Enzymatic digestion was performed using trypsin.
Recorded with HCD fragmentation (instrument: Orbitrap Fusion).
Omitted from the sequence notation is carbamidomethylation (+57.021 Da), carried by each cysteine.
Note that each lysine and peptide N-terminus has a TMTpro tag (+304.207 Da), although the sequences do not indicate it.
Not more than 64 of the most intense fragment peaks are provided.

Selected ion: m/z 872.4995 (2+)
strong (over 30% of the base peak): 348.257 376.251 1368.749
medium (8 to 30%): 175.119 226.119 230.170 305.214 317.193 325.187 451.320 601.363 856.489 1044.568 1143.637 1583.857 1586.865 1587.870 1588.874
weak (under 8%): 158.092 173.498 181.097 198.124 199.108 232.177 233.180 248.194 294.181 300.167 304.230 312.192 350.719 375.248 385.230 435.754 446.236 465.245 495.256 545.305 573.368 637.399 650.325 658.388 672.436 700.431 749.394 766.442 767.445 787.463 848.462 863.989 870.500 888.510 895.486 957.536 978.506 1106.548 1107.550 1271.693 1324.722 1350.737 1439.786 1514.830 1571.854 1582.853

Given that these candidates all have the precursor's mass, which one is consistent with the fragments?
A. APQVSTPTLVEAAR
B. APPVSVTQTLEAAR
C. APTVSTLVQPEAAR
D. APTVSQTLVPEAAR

APQVSTPTLVEAAR, candidate A.

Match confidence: high, 99%
Assignments: 158.09 y1-NH3, 175.12 y1, 181.10 int TP-H2O, 198.12 int PQ-CO, 199.11 int TP, 226.12 int PQ, 294.18 int PTL-H2O, 300.17 y3-NH3, 305.21 whole tag, 312.19 int PTL, 317.19 y3, 325.19 int PQV, 348.26 a1, 376.25 b1, 446.24 y4, 545.31 y5, 573.37 a3, 601.36 b3, 658.39 y6, 672.44 a4, 700.43 b4, 787.46 b5, 856.49 y8, 863.99 precursor-NH3 2+, 870.50 b6-H2O, 888.51 b6, 957.54 y9, 1044.57 y10, 1143.64 y11, 1271.69 y12, 1350.74 y13-H2O, 1368.75 y13